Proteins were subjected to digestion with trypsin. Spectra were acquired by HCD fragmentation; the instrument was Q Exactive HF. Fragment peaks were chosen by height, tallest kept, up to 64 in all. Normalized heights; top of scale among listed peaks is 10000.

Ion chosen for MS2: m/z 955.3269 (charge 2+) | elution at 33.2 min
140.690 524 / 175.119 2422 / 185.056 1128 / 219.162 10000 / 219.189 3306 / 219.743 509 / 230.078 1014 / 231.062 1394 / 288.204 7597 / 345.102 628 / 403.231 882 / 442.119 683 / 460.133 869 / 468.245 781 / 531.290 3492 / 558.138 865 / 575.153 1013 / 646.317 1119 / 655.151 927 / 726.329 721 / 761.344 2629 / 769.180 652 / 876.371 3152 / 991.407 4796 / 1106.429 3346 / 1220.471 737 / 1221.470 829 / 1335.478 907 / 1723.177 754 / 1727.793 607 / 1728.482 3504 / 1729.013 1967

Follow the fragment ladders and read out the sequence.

The neutral mass of the precursor (m/z 955.3269, 2+) is 1908.639 Da.

y series | from C-terminus | start H2O + H+ (19.018):
y1 175.119: +156.101 = R
y2 288.204: +113.085 = L/I
y3 403.231: +115.027 = D
y4 531.290: +128.059 = Q
y5 646.317: +115.027 = D
y6 761.344: +115.027 = D
y7 876.371: +115.027 = D
y8 991.407: +115.036 = D
y9 1106.429: +115.022 = D
y10 1220.471: +114.042 = N
The gap from the last y ion to the whole peptide (MH+) is 689.18, which corresponds to a stretch of undetermined residues

The b ions, taken from the N-terminus, build up from a proton (1.007):
b2 231.062: +230.055 = possibly D + D
b4 460.133: +229.071 = a gap that fits D + N (order open)

The complement of y 1220.471 lies 230.05 from b 460.133: possibly D + D

Together the steps give <230.055><229.071><230.05>NDDDDDQDLR, with each open stretch written as its mass. Read L as L or I.

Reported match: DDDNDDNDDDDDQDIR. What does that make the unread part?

DD weighs 230.054, for the gap of 230.055.
DN weighs 229.070, for the gap of 229.071.
DD weighs 230.054, for the gap of 230.05.
The whole peptide comes to 1908.637 Da, against 1908.639 measured.

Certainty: 99%
Peak identities:
y2 288.20
y8 991.41
y4 531.29
y9 1106.43
y7 876.37
y6 761.34
y1 175.12
b2 231.06
y5 646.32
internal DN 230.08
y3 403.23
b4 460.13
b5-17 558.14
y10 isotope 1221.47
y10 1220.47
b4-18 442.12
internal DDN 345.10